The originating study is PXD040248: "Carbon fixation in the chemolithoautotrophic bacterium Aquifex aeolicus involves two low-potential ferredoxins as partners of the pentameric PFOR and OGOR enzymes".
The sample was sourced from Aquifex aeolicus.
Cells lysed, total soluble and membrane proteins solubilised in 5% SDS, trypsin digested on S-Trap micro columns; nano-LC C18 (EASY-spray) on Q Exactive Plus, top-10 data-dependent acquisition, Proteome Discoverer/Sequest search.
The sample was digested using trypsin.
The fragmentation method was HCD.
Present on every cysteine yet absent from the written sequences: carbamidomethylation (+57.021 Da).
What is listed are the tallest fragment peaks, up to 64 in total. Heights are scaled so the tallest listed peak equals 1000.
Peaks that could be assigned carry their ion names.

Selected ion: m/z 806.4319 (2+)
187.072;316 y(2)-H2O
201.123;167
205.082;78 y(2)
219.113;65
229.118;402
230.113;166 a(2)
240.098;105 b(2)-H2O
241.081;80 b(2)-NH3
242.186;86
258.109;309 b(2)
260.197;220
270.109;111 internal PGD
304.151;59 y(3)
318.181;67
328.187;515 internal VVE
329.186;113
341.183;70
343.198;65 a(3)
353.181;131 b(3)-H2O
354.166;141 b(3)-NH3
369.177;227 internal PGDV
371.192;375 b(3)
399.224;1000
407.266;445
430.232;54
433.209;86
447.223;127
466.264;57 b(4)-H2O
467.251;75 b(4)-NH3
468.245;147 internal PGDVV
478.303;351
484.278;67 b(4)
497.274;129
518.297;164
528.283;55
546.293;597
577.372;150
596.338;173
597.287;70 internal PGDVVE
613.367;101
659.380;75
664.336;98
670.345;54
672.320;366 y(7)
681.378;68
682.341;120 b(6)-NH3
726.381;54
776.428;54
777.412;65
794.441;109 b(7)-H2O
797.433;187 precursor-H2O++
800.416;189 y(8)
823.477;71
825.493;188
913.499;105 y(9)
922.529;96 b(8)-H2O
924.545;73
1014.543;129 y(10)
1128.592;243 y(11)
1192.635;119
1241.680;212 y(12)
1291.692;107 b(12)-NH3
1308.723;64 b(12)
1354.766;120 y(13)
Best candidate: QELLNTLKPGDVVEG (prob. 99%)
Molecular formula: C70H118N18O25
Monoisotopic mass: 1610.8516 Da
Error: -1.4 ppm
Protein match: Small ribosomal subunit protein bS1 (rpsA, O67462)
Protein's organism: Aquifex aeolicus